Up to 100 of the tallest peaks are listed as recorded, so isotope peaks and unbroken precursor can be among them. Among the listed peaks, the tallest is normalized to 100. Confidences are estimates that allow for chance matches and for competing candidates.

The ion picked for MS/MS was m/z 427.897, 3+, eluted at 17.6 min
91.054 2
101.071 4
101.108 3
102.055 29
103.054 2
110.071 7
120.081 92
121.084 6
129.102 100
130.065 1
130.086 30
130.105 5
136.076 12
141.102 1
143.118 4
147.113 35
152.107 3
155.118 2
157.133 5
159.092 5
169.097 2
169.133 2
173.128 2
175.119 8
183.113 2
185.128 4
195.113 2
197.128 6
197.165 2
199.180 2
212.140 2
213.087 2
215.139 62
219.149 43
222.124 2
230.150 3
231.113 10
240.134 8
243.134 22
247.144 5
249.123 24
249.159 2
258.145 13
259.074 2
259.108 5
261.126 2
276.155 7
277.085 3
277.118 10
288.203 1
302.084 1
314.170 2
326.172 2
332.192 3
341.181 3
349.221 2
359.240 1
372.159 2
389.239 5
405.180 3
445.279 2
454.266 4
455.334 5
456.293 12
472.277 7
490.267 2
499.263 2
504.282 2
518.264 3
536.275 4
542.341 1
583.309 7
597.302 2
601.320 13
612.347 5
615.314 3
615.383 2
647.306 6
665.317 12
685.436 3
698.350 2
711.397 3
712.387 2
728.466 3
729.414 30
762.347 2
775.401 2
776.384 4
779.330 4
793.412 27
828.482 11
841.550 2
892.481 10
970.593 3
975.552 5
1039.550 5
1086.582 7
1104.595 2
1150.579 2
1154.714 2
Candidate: LEFVKEM(ox)LEK [99%]
Chemical formula: C58H96N12O18S; Explained intensity: 76%; Bonds covered: 8 of 9; From protein: 60S ribosomal protein L3 (PF3D7_1027800, Q8IJC6); Location: 189-198; Species: Plasmodium falciparum
Marked peaks: 101.108 (immonium K), 102.055 (immonium E), 120.081 (immonium F), 121.084 (immonium F M+1), 129.102 (y1-H2O+), 130.086 (y1-NH3+), 130.105 (y1-H2O+ M+1), 147.113 (y1+), 215.139 (a2+), 219.149 (FV-CO internal), 243.134 (b2+), 247.144 (FV internal), 249.123 (EF-CO internal), 258.145 (y2-H2O+), 259.074 (EM(ox)-H2O internal), 259.108 (EF-H2O internal), 261.126 (M(ox)L internal), 276.155 (y2+), 277.085 (EM(ox) internal), 277.118 (EF internal), 389.239 (y3+), 405.180 (KEM(ox) internal), 472.277 (y4-CH4SO+), 504.282 (EFVK internal), 518.264 (y4-H2O+), 536.275 (y4+), 601.320 (y5-CH4SO+), 647.306 (y5-H2O+), 665.317 (y5+), 729.414 (y6-CH4SO+), 775.401 (y6-H2O+), 776.384 (y6-NH3+), 793.412 (y6+), 828.482 (y7-CH4SO+), 892.481 (y7+), 975.552 (y8-CH4SO+), 1039.550 (y8+), 1104.595 (y9-CH4SO+), 1150.579 (y9-H2O+)

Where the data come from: Derived from Plasmodium falciparum 3D7. Recorded for this sample: strain: 3D7; genotype: PfMed31 HA-tagged; treatment: bait: PfMed31-HA. Enzyme: trypsin. The mass spectrometer was Q Exactive.